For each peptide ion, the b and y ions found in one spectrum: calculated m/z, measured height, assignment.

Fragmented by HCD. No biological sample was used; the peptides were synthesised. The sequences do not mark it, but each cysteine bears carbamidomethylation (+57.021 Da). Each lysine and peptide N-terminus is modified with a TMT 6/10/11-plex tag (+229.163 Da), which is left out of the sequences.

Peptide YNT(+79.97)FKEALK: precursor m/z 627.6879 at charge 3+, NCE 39
376.276 100 y1
393.234 65 b1
489.360 37 y2
507.276 49 b2
523.852 29 y5++
560.397 58 y3
596.812 3 b5++
597.387 93 y6++
661.333 3 b6++
689.440 38 y4
1046.697 4 y5

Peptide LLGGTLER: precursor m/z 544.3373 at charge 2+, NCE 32
175.119 100 y1
304.162 3 y2
343.254 51 b1
417.246 2 y3
456.338 24 b2
513.360 8 b3
518.293 2 y4
570.381 13 b4
575.315 6 y5
632.336 31 y6
671.429 52 b5
745.420 58 y7
784.513 40 b6
913.556 61 b7

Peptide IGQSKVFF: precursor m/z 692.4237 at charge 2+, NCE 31
313.155 3 y2
343.254 41 b1
400.276 9 b2
486.816 33 b5++
528.334 14 b3
536.350 83 b6++
609.884 100 b7++
615.366 10 b4
769.481 8 y4
856.513 20 y5
984.572 9 y6
1041.593 75 y7
1071.693 3 b6

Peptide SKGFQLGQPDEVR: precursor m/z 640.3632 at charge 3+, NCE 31
175.119 70 y1
274.187 93 y2
308.158 4 y5++
317.202 9 b1
337.734 7 b2++
366.244 13 b3++
403.230 60 y3
439.779 30 b4++
503.808 100 b5++
518.257 4 y4
560.350 39 b6++
588.861 51 b7++
615.310 40 y5

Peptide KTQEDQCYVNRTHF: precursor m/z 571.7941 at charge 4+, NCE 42
166.086 9 y1
294.218 5 b1++
303.145 11 y2
344.742 9 b2++
387.206 1 y6++
404.193 3 y3
408.771 20 b3++
473.292 20 b4++
530.806 100 b5++
560.294 3 y4
587.428 1 b1
594.835 32 b6++
627.661 4 b11+++
661.344 11 b12+++
674.337 19 y5
674.850 11 b7++
756.382 6 b8++
773.405 16 y6
805.916 2 b9++
862.938 2 b10++
936.469 8 y7
1060.604 2 b5
1096.499 3 y8

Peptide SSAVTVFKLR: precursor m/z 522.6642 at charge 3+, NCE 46
175.119 74 y1
288.203 11 y2
317.202 24 b1
404.234 36 b2
475.271 100 b3
496.826 5 y6++
546.361 19 y7++
574.340 52 b4
625.395 8 y9++
639.895 6 b8++
675.387 49 b5
696.437 7 b9++
774.456 9 b6
792.529 15 y4
891.598 8 y5
921.524 8 b7
992.645 15 y6
1091.714 7 y7

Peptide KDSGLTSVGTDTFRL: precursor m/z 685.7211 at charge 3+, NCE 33
132.102 1 y1
288.203 3 y2
294.218 8 b1++
351.731 100 b2++
395.247 15 b3++
423.758 30 b4++
435.271 4 y3
480.300 46 b5++
530.824 40 b6++
536.319 72 y4
574.340 63 b7++
587.428 4 b1
623.874 33 b8++
651.346 8 y5
652.385 28 b9++
702.455 4 b2
702.909 12 b10++
752.394 9 y6
760.422 70 b11++
809.415 44 y7
810.946 11 b12++
846.509 4 b4
884.480 4 b13++
908.484 12 y8
959.593 5 b5
995.516 19 y9
1060.640 2 b6
1096.563 13 y10
1147.672 3 b7
1209.647 2 y11
1266.669 2 y12
1353.701 11 y13